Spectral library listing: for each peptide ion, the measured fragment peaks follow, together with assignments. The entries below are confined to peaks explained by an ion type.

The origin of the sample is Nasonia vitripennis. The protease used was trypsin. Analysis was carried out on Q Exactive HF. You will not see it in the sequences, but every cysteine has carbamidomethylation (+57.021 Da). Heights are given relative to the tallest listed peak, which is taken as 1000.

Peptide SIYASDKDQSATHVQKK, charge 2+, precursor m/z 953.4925
136.075 = 210 (Imm-Y)
173.129 = 411 (a2+)
201.123 = 192 (b2+)
364.185 = 492 (b3+)
386.244 = 126 (y3-NH3+)
403.268 = 208 (y3+)
435.221 = 175 (b4+)
502.334 = 181 (y4+)
639.392 = 171 (y5+)
736.372 = 184 (y13++)
740.446 = 165 (y6+)
771.891 = 387 (y14++)
853.435 = 439 (y15++)
880.429 = 1000 (b16++)
944.482 = 555 (parent-H2O++)
1026.564 = 386 (y9+)
1141.589 = 194 (y10+)
1269.670 = 155 (y11+)
1404.613 = 132 (b13+)
1471.720 = 352 (y13+)
1503.700 = 468 (b14+)
Confidence: 90%

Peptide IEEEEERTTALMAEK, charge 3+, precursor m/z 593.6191
129.102 = 990 (y1-H2O+)
130.086 = 199 (y1-NH3+)
147.113 = 440 (y1+)
215.139 = 719 (a2+)
243.133 = 363 (b2+)
258.144 = 173 (y2-H2O+)
276.155 = 122 (y2+)
347.192 = 189 (y3+)
478.230 = 129 (y4+)
631.314 = 271 (y11-NH3++)
639.816 = 118 (y11++)
704.343 = 192 (y12++)
759.861 = 156 (y13-H2O++)
760.355 = 214 (y13-NH3++)
768.863 = 1000 (y13++)
824.374 = 359 (y14-H2O++)
833.385 = 999 (y14++)
Confidence: 99%

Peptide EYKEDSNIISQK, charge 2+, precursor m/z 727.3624
129.102 = 1000 (y1-H2O+)
130.086 = 114 (y1-NH3+)
136.075 = 95 (Imm-Y)
147.113 = 218 (y1+)
216.096 = 35 (int SQ)
257.160 = 44 (y2-H2O+)
258.144 = 95 (y2-NH3+)
265.118 = 179 (a2+)
275.170 = 74 (y2+)
292.164 = 43 (int YK)
362.204 = 370 (y3+)
373.172 = 40 (int KED)
475.289 = 125 (y4+)
532.233 = 62 (b4-H2O+)
550.254 = 33 (b4+)
581.310 = 263 (y10++)
647.264 = 35 (b5-H2O+)
662.836 = 97 (y11++)
718.358 = 553 (parent-H2O++)
789.444 = 116 (y7+)
904.471 = 207 (y8+)
961.425 = 76 (b8-H2O+)
979.440 = 36 (b8+)
1015.506 = 41 (y9-H2O+)
1033.518 = 361 (y9+)
1161.594 = 94 (y10+)
Confidence: 99%

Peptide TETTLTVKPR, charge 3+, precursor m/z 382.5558
84.045 = 275 (Imm-E-H2O)
84.081 = 356 (Imm-K-NH3)
86.097 = 1000 (Imm-L/I)
102.055 = 240 (Imm-E)
175.120 = 325 (y1+)
203.102 = 619 (a2+)
213.086 = 131 (b2-H2O+)
231.097 = 269 (b2+)
272.172 = 196 (y2+)
357.238 = 164 (y6++)
400.268 = 158 (y3+)
407.761 = 108 (y7++)
458.282 = 154 (y8++)
499.337 = 207 (y4+)
600.383 = 401 (y5+)
713.465 = 232 (y6+)
Confidence: 99%

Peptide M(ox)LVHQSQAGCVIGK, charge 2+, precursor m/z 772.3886
110.071 = 251 (Imm-H)
129.102 = 962 (y1-H2O+)
147.113 = 237 (y1+)
204.134 = 616 (y2+)
261.127 = 182 (b2+)
317.218 = 305 (y3+)
360.194 = 265 (b3+)
592.795 = 517 (y11++)
740.393 = 1000 (parent-CH4SO++)
919.465 = 295 (y9+)
1047.532 = 242 (y10+)
1184.582 = 294 (y11+)
Confidence: 99%